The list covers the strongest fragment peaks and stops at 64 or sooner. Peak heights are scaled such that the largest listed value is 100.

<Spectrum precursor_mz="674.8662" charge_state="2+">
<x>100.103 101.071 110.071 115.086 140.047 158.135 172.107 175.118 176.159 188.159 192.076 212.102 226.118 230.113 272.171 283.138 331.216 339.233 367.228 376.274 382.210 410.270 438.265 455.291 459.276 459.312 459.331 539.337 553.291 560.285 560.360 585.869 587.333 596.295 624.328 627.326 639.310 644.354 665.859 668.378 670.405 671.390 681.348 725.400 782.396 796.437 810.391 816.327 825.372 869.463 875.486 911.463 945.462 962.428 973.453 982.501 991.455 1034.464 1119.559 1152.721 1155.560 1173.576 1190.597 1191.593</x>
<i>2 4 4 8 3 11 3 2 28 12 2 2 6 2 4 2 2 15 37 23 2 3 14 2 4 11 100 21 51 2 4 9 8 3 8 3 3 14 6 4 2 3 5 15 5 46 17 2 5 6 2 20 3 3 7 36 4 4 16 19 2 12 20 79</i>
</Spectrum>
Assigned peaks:
110.07 imm H
339.23 a1
367.23 b1
376.27 y1
410.27 a2
438.27 b2
539.34 y2
553.29 b3
624.33 b4
665.86 p-18(2+)
668.38 y3
681.35 b5
725.40 y4
782.40 a6
796.44 y5
810.39 b6
911.46 y6
945.46 a7
973.45 b7
982.50 y7
Sequence: [TMT6plex]-HADAGEYK[TMT6plex]
Match confidence: almost certain
Other possibilities: none
Formula: C54[13C]8H95N13[15N]2O18
Calculated mass: 1347.7189 Da
Mass error: -0.8 ppm
Intensity explained: 44%
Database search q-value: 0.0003
Source protein: Obscurin (obscurin, I2G9D9)
Position in protein: 208-215
Observed mass: 1347.718 Da

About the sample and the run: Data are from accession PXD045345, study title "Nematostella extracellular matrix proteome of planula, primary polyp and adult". Origin (species): Nematostella vectensis. Conditions of this sample: material: decellularized mesoglea (extracellular matrix). The digestion used trypsin. Measurements were performed with Q Exactive as the instrument.